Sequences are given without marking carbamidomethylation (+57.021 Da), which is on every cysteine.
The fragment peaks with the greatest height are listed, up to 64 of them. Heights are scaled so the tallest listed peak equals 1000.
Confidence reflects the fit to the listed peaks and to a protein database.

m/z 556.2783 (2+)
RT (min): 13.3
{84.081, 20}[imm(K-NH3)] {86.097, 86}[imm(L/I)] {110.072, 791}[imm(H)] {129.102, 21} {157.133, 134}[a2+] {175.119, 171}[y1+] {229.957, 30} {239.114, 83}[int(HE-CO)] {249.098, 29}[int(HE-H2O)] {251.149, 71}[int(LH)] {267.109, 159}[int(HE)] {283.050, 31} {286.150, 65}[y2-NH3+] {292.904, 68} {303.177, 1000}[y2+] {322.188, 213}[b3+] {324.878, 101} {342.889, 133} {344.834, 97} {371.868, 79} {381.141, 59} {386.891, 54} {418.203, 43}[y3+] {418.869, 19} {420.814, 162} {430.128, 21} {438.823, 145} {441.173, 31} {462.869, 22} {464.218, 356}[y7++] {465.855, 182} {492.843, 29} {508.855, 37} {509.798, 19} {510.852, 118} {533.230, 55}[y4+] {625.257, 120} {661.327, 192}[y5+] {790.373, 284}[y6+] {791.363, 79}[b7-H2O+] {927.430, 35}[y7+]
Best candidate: ALHEKDDQR
Certainty: almost certain
Theoretical neutral mass: 1110.5418 Da
Precursor error: +0.2 ppm
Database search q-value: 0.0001
Measured neutral mass: 1110.542 Da

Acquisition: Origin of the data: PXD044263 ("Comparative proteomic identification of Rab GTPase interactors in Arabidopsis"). Sample source (organism): Arabidopsis thaliana. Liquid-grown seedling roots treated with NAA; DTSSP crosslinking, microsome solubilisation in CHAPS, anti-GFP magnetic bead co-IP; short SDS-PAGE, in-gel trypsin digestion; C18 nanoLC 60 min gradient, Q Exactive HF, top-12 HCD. Conditions of this sample: strain: Col-0; material: roots; treatment: naphthyl acetic acid; dose: 5 µM; time: 3 days after treatment (17 days growth); medium: 0.3x Murashige and Skoog, 1% sucrose, liquid; extract: anti-GFP co-immunoprecipitation of crosslinked microsomes. The protease used was trypsin.